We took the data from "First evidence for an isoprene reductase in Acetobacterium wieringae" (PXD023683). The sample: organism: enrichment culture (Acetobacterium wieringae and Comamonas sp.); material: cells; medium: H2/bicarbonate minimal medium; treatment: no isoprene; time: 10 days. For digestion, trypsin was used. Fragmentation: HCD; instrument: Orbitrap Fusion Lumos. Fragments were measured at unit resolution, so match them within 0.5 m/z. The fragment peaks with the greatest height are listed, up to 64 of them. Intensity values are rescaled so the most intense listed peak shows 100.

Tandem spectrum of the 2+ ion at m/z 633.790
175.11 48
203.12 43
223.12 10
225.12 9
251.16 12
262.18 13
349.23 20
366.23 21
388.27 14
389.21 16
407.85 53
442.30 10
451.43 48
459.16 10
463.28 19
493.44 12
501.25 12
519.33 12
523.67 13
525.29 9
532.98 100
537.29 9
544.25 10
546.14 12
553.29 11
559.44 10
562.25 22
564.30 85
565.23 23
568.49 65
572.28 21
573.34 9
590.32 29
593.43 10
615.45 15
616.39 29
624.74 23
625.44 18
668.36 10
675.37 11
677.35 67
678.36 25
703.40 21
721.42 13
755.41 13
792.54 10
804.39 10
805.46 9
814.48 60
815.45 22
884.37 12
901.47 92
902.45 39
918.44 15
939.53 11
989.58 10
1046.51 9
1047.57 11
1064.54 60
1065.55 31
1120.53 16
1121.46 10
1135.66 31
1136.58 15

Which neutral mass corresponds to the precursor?
1265.565 Da = 2 × (m/z − 1.00728).

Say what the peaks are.
262.18 (y2) | 349.23 (y3) | 463.28 (y4) | 564.30 (y5) | 677.35 (y6) | 814.48 (y7) | 407.85 (y7^2) | 901.47 (y8) | 451.43 (y8^2) | 1064.54 (y9) | 532.98 (y9^2) | 1135.66 (y10) | 568.49 (y10^2) | 203.12 (b2) | 366.23 (b3) | 590.32 (b5) | 703.40 (b6) | 804.39 (b7) | 918.44 (b8) | 1120.53 (b10) | 1046.51 (y9-H2O) | 1047.57 (y9-NH3) | 572.28 (b5-H2O) | 175.11 (a2) | 562.25 (a5) | 675.37 (a6) | 624.74 (precursor-H2O^2) | 565.23 (y5 iso1) | 573.34 (b5-H2O iso1) | 678.36 (y6 iso1) | 815.45 (y7 iso1) | 902.45 (y8 iso1) | 1065.55 (y9 iso1) | 1121.46 (b10 iso1) | 1136.58 (y10 iso1)

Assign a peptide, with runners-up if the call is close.
MAYSHITNSDK, probability 99%

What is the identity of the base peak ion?
The ion observed at m/z 532.98 is y9^2. It represents the last 9 residues (YSHITNSDK), charge 2+.

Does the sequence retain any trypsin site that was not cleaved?
No, none.

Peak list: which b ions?
b2, b3, b5, b6, b7, b8 and b10.

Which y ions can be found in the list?
y2, y3, y4, y5, y6, y7, y8, y9 and y10.